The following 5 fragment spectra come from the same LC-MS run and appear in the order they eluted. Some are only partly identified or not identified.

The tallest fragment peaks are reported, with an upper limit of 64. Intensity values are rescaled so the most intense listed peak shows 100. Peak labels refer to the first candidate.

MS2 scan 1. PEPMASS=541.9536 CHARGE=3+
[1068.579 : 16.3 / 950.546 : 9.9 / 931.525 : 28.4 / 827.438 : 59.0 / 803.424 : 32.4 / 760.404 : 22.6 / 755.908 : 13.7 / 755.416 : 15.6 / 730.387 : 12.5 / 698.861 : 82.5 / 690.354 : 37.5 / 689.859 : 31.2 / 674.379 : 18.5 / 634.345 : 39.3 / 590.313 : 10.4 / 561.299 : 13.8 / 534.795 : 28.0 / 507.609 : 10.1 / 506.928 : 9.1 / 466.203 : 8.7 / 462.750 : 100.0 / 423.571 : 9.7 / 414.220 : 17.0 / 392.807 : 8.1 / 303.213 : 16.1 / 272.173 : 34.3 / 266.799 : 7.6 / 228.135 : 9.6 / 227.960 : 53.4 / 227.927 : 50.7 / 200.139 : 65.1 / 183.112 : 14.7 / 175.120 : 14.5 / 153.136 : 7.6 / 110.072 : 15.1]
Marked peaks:
110.072,immonium H
175.120,y1
200.139,a2
228.135,b2
303.213,y2
466.203,EAQH internal
534.795,y8(2+)
561.299,y4
590.313,y9-NH3(2+)
634.345,y10(2+)
674.379,y5
689.859,y11-H2O(2+)
690.354,y11-NH3(2+)
698.861,y11(2+)
755.416,y12(2+)
803.424,y6
931.525,y7
1068.579,y8
First choice: NLEAQHKELEEKR
Assignment confidence: 99%
Other contenders: none

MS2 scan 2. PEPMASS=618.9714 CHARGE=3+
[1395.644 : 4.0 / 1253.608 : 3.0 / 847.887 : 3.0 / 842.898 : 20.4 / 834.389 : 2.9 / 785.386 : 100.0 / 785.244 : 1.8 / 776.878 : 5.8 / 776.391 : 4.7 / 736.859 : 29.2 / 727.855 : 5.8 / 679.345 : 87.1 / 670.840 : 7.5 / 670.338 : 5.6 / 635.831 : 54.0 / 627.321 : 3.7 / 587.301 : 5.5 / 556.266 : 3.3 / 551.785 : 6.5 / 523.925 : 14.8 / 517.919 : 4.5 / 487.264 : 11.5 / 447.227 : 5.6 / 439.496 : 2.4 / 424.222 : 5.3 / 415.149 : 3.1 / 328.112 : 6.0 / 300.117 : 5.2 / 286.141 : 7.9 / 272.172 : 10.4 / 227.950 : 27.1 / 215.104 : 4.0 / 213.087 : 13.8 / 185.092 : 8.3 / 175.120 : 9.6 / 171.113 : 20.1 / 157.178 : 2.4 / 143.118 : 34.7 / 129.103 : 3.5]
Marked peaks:
143.118,a2
171.113,b2
175.120,y1
185.092,SP internal
213.087,DP internal
215.104,VD internal
286.141,b3
300.117,PDS internal
328.112,DPD internal
415.149,DPDS internal
487.264,y9(2+)
523.925,y15(3+)
551.785,y10(2+)
587.301,y11(2+)
635.831,y12(2+)
670.338,y13-H2O(2+)
670.840,y13-H2O(2+) iso1
679.345,y13(2+)
727.855,y14-H2O(2+)
736.859,y14(2+)
776.878,y15-NH3(2+)
785.386,y15(2+)
834.389,y16-NH3(2+)
842.898,y16(2+)
First choice: AVDPDSPAEASGLRAQDR
Assignment confidence: 99%
Other contenders: none

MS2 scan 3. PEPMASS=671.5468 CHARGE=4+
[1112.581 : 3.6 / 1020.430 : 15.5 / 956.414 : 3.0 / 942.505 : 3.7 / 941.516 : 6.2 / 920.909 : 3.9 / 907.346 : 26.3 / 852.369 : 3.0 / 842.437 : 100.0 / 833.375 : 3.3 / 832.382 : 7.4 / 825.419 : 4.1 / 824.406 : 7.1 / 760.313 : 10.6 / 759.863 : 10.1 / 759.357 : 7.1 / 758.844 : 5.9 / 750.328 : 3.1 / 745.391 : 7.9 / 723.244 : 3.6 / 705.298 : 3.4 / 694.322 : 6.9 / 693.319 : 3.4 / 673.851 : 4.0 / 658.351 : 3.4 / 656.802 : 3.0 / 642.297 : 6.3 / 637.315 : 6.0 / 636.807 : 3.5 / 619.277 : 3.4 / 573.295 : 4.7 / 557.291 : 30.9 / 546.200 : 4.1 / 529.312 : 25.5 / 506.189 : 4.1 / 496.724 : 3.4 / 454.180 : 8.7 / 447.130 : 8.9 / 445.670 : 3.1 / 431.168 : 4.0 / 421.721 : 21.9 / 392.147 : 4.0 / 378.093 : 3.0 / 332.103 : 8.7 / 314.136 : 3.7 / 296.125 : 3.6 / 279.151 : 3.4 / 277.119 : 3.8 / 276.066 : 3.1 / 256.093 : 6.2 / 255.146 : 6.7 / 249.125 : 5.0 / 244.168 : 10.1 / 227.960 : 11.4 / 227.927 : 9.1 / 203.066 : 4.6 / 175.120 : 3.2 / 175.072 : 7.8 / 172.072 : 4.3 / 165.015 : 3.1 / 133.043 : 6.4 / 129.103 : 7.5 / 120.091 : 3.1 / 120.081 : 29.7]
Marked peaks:
120.081,immonium F
133.043,immonium C(cam)
172.072,GN internal
175.072,a2
175.120,y1
203.066,b2
249.125,FE-CO internal
256.093,b3-H2O
276.066,DC[+57.0215] internal
277.119,FE internal
314.136,b6-H2O(2+)
332.103,C[+57.0215]GN internal
392.147,FED internal
421.721,y7(2+)
445.670,b8-NH3(2+)
447.130,DC[+57.0215]GN internal
454.180,b8(2+)
529.312,y4
636.807,y11(2+)
658.351,y5
694.322,y12(2+)
745.391,y6
750.328,y13-NH3(2+)
758.844,y13(2+)
760.313,b7
825.419,y7-NH3
832.382,y14(2+)
842.437,y7
907.346,b8
941.516,y8
1020.430,b9
1112.581,y10
First choice: DSAQKDDM[+15.9949]IFEDC[+57.0215]GNVPSEPKER
Assignment confidence: 99%
Other contenders: none

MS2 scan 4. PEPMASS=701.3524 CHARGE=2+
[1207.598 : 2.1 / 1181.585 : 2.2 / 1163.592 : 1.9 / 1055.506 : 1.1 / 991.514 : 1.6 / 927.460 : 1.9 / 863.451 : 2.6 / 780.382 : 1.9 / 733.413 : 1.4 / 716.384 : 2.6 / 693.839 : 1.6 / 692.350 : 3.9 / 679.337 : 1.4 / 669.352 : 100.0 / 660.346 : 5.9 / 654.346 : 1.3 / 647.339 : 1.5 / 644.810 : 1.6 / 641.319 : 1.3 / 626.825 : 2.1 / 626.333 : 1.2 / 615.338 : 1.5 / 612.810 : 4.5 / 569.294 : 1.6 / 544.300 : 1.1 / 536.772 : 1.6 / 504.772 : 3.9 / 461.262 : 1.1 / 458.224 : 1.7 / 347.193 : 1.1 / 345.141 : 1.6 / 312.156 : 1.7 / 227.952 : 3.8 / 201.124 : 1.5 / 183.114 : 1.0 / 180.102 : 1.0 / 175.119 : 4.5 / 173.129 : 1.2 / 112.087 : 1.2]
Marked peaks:
112.087,immonium R-NH3
173.129,a2
175.119,y1
183.114,b2-H2O
201.124,b2
312.156,b3-H2O
458.224,b4
461.262,y3-NH3
504.772,y8-CH4SO(2+)
536.772,y8(2+)
612.810,y10-CH4SO(2+)
644.810,y10(2+)
669.352,precursor-CH4SO(2+)
679.337,y5-NH3
692.350,precursor-H2O(2+)
733.413,y6-CH4SO
780.382,y6-NH3
927.460,y7-NH3
1055.506,y8-NH3
1163.592,b10-CH4SO
First choice: ISEQFTAM[+15.9949]FRR
Assignment confidence: 90%
Other contenders: none

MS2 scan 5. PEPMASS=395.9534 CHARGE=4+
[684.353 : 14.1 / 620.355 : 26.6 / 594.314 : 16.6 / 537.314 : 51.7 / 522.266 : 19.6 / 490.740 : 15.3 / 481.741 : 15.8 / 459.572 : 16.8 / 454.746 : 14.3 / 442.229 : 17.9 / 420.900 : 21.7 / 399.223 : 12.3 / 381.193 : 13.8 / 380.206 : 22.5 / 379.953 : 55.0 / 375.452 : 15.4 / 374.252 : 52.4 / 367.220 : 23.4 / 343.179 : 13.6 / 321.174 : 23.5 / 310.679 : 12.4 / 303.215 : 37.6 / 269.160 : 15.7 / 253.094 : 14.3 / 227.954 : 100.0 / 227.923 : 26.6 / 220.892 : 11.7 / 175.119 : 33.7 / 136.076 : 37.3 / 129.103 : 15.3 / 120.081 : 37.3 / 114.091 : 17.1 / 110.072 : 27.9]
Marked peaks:
110.072,immonium H
120.081,immonium F
136.076,immonium Y
175.119,y1
269.160,y4(2+)
303.215,y2
367.220,y6-CH4SO(2+)
374.252,y3
399.223,y6(2+)
537.314,y4
620.355,y5-CH4SO
684.353,y5
First choice: LDHRFDLM[+15.9949]YAKR
Assignment confidence: 80%
Other contenders: none

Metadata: The study covers Mus musculus and Heterocephalus glaber. The sample: extract: in-gel tryptic digest. The proteins were cleaved with trypsin. Instrument used: Orbitrap Exploris 480. Fragmentation used: HCD.